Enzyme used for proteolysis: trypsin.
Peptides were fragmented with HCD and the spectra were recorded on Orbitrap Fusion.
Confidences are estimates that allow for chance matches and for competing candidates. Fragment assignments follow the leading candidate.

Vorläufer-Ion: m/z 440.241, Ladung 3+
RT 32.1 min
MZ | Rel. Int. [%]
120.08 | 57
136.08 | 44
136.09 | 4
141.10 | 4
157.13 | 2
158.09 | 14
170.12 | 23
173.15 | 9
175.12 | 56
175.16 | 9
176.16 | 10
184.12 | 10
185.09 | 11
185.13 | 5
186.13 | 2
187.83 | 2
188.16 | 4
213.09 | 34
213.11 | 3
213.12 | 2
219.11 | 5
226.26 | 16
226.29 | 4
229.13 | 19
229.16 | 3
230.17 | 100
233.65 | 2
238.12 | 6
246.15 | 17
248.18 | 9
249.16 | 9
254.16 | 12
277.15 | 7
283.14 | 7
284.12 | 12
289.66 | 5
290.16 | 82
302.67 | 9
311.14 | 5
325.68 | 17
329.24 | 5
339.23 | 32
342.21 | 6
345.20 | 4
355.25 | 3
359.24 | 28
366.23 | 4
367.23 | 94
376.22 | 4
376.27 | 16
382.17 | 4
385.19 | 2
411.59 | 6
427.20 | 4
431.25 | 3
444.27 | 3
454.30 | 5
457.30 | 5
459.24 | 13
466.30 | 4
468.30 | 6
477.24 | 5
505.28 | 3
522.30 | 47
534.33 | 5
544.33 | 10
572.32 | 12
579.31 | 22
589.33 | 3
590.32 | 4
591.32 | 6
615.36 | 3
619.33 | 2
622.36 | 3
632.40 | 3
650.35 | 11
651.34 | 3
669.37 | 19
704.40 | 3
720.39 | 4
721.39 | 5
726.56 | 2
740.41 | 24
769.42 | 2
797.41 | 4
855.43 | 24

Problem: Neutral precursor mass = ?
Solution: The calculation (m/z − 1.00728) × 3 returns 1317.701 Da.

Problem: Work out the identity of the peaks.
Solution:
y1 175.12
y2 246.15
y3 359.24
y4 522.30
y5 669.37
y6 740.41
y7 855.43
b1 367.23
b1^2+ 184.12
b3 579.31
b3^2+ 290.16
b4 650.35
b4^2+ 325.68
b5 797.41
y1-17 158.09
y2-17 229.13
y3-17 342.21
y4-17 505.28
a1 339.23
a5 769.42
internal LA-28 157.13
internal PD-28 185.09
internal LA 185.13
internal PD 213.09
internal AF 219.11
internal YL-28 249.16
internal YL 277.15
internal FY-28 283.14
internal FY 311.14
internal AFY 382.17
immonium F 120.08
immonium Y 136.08
intact tag 230.17

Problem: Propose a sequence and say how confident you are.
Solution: [TMT6plex]-HPDAFYLAR
How sure: firm
Alternative assignments: none close

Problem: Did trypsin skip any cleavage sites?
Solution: None.

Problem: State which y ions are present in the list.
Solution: y1, y2, y3, y4, y5, y6 and y7.

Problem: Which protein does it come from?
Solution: Microspherule protein 1 (MCRS1, Q96EZ8), residues 238 to 246.

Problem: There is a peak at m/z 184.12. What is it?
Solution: The peak at m/z 184.12 belongs to b1^2+, i.e. the first residue (H), charge 2+.